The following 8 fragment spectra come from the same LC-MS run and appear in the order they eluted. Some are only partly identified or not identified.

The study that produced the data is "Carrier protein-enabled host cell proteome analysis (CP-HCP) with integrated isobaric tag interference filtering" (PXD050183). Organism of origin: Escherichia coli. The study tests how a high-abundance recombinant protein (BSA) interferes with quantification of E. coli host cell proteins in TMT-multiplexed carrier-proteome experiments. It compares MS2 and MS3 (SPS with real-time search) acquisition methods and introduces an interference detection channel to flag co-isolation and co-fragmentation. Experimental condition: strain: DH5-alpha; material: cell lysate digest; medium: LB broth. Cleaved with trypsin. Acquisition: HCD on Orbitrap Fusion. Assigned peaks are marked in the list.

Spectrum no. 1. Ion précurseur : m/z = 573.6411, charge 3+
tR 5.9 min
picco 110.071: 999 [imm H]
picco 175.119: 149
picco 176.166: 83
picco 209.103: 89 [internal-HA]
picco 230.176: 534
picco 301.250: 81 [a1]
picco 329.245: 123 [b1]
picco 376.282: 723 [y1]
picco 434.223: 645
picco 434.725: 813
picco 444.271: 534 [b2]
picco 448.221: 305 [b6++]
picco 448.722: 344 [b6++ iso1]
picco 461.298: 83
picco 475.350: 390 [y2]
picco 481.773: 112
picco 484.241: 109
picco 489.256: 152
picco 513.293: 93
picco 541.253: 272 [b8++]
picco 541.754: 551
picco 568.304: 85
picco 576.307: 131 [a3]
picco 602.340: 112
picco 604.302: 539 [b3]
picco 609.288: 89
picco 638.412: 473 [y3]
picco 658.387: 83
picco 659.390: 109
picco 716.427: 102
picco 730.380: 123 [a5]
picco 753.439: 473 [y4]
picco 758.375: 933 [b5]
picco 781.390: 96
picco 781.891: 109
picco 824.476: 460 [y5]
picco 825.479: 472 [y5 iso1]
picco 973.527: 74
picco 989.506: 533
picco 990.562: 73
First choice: [TMT6plex]-VDC[Carbamidomethyl]PGHADYVK[TMT6plex]
Assignment confidence: 99%
Theoretical neutral mass: 1717.8863 Da
Cleavages seen: 9 of 10
Protein's organism: Escherichia coli
Neutral mass: 1717.901 Da

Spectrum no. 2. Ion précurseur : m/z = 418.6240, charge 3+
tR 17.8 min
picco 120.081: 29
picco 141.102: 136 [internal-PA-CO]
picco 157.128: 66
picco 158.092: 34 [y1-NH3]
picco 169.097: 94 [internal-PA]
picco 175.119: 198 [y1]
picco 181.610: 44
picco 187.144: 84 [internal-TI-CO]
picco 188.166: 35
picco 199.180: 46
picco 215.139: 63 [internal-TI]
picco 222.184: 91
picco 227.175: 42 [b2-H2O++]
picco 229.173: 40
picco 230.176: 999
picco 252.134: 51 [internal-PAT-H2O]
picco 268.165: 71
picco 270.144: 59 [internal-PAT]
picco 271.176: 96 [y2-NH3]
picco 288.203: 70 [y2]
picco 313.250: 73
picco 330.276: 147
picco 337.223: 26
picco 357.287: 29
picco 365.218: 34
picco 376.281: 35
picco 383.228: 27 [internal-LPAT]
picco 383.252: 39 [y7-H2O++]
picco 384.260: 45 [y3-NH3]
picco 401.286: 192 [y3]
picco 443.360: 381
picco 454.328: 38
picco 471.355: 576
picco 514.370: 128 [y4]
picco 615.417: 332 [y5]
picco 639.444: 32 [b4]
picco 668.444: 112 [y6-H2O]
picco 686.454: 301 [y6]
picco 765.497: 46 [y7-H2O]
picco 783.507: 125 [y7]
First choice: K[TMT6plex]LPATIILR
Assignment confidence: 80%
Other possibilities: [TMT6plex]-KLPATIILR (20%)
Protein's organism: Escherichia coli
Neutral mass: 1252.850 Da

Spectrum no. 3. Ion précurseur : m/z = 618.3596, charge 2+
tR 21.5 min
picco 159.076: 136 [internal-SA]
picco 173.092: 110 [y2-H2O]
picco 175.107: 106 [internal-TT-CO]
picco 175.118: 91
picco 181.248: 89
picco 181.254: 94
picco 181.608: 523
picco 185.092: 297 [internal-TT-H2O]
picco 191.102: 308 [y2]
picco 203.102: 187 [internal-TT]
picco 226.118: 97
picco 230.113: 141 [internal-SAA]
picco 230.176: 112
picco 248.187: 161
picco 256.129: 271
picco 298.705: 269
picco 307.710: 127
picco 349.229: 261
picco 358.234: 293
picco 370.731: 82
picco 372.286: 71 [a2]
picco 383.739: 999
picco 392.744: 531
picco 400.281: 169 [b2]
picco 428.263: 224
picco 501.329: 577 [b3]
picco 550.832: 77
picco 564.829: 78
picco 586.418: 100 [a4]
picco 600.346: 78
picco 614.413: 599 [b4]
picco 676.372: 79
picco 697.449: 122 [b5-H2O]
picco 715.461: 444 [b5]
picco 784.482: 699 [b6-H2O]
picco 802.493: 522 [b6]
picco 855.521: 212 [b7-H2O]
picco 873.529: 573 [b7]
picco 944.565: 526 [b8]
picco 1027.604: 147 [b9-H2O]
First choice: [TMT6plex]-GITITSAATTA
Assignment confidence: 99%
Theoretical neutral mass: 1234.6972 Da
Cleavages seen: 8 of 10
Protein's organism: Escherichia coli
Neutral mass: 1234.705 Da

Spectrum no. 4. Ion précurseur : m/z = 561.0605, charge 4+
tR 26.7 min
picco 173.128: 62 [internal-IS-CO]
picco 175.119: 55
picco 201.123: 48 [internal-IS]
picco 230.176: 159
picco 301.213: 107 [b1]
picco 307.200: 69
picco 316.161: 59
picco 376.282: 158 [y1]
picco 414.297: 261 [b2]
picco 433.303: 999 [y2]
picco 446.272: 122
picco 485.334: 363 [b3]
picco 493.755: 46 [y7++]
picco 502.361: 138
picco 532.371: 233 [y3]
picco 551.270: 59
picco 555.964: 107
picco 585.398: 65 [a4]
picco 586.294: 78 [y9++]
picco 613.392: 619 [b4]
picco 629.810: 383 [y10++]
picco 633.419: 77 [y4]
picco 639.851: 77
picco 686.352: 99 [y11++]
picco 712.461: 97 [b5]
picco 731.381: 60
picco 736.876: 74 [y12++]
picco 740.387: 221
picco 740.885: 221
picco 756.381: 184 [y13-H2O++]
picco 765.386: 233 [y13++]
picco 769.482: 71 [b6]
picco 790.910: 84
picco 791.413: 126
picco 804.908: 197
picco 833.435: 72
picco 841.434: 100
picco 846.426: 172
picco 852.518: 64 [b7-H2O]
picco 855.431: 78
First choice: [TMT6plex]-AIAQVGTISANSDETVGK[TMT6plex] + a sodium ion in place of a proton (+21.982 Da) (site open)
Assignment confidence: 90%
Protein's organism: Escherichia coli
Neutral mass: 2240.213 Da

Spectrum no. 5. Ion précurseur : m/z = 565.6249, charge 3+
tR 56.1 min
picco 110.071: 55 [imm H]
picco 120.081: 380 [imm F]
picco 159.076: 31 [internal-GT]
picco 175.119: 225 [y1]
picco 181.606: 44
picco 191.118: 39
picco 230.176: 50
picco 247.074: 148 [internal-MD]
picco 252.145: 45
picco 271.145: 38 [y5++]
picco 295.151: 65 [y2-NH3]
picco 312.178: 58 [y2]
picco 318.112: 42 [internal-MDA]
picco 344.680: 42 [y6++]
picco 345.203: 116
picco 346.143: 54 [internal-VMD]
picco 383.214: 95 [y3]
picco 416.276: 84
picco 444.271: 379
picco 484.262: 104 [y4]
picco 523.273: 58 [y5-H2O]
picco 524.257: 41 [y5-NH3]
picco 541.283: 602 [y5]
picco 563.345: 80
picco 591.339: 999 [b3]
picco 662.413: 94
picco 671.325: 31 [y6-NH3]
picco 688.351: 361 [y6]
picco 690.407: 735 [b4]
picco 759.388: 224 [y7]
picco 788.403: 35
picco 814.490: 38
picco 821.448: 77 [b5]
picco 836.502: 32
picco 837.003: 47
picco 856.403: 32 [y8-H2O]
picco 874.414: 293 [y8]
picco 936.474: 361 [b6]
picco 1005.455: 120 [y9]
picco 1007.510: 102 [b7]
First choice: [TMT6plex]-DVFVMDAFGTAHR
Assignment confidence: 99%
Theoretical neutral mass: 1693.8449 Da
Cleavages seen: 10 of 12
Protein's organism: Escherichia coli
Neutral mass: 1693.853 Da

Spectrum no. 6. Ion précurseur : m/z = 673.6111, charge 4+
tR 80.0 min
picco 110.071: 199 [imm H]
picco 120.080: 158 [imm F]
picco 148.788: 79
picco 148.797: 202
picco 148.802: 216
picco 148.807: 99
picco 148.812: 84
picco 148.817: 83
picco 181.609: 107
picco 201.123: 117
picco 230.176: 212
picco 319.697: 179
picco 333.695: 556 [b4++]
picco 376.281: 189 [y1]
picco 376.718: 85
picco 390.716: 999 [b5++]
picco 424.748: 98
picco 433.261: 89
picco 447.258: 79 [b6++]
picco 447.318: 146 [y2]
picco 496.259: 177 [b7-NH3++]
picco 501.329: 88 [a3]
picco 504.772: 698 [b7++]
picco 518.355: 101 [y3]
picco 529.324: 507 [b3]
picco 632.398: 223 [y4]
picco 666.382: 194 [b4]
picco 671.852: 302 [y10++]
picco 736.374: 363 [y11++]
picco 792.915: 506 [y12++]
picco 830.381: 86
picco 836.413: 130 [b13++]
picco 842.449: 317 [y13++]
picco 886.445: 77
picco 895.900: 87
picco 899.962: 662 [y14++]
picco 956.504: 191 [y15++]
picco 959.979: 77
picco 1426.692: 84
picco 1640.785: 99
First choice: [TMT6plex]-LGEHNIDVLEGNEQFINAAK[TMT6plex] plus a sodium ion in place of a proton (+21.982 Da), site not determined
Assignment confidence: 90%
Protein's organism: Sus scrofa
Neutral mass: 2690.415 Da

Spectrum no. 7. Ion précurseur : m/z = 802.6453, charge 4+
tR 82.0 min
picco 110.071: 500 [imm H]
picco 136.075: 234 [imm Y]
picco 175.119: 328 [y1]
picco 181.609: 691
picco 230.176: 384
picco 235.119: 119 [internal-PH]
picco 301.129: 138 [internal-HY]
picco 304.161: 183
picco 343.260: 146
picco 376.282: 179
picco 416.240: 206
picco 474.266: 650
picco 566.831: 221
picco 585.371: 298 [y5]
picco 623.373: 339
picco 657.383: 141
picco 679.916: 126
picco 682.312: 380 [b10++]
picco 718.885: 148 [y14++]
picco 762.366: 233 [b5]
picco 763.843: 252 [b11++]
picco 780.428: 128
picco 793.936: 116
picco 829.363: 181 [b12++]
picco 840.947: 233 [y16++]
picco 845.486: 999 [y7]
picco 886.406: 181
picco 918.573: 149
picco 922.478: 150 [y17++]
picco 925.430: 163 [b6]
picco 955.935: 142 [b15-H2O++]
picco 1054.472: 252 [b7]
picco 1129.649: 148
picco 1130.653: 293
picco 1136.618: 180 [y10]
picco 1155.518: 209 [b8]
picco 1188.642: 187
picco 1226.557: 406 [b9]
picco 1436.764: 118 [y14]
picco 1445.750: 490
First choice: [TMT6plex]-DWSGSYETAHYMLGTAAGPHPYPTIVR via the M+1 peak
Assignment confidence: 99%
Theoretical neutral mass: 3205.5494 Da
Cleavages seen: 13 of 26
Protein's organism: Escherichia coli
Neutral mass: 3206.552 Da (M+1 peak)

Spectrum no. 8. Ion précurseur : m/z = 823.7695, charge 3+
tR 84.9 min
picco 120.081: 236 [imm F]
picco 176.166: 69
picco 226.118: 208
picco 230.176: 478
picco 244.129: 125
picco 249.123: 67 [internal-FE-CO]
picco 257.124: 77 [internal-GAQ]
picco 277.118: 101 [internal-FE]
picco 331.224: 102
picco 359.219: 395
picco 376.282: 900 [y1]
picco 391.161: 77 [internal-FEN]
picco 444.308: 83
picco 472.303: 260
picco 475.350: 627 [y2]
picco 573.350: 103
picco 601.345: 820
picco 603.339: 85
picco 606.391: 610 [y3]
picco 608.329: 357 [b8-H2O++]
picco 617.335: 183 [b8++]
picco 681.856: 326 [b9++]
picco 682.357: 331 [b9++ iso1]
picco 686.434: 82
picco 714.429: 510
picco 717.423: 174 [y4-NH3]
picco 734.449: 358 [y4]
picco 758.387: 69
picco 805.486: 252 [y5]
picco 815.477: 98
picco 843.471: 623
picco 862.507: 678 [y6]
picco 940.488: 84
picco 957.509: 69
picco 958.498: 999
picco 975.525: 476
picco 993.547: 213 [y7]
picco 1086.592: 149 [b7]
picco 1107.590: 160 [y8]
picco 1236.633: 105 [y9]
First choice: EIELEDK[TMT6plex]FENMGAQMVK[TMT6plex]
Assignment confidence: 99%
Theoretical neutral mass: 2468.2697 Da
Cleavages seen: 10 of 16
Protein's organism: Escherichia coli
Neutral mass: 2468.287 Da